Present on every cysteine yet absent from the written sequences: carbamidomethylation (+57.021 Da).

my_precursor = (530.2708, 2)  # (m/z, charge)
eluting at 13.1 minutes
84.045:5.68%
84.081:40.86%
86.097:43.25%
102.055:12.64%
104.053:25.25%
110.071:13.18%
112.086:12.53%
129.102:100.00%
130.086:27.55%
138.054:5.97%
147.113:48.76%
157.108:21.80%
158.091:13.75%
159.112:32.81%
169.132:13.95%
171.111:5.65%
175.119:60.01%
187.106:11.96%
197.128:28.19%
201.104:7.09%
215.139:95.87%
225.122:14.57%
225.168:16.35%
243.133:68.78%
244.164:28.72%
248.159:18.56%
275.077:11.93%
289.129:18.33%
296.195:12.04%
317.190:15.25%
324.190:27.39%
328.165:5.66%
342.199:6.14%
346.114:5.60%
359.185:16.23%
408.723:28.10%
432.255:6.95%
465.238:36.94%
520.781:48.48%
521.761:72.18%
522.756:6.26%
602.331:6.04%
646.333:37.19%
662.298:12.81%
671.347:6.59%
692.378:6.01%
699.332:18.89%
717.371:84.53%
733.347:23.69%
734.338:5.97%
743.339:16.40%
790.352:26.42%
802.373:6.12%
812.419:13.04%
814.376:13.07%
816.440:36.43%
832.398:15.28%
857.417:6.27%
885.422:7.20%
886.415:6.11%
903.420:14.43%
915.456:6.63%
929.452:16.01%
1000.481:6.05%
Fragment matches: {"84.045": "imm E-H2O", "86.097": "imm L/I", "102.055": "imm E", "112.086": "imm R-NH3", "157.108": "y1-H2O", "158.091": "y1-NH3", "175.119": "y1", "317.190": "y3", "521.761": "precursor-NH3^2+", "743.339": "b6", "790.352": "y7", "814.376": "b7", "857.417": "a8", "885.422": "b8", "886.415": "y8-NH3", "903.420": "y8"}
Top hit: RLPSCEAAR
Probability: 0.99
Mods: only the fixed ones; Molecular formula: C42H74N16O14S; Theoretical neutral mass: 1058.5291 Da; Precursor error: -1.9 ppm; Bonds covered: 5 of 8; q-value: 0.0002; Residues the ladder does not order: P3-E6

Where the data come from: organism=Nasonia vitripennis. The peptides result from digestion with trypsin. The instrument used was Q Exactive HF.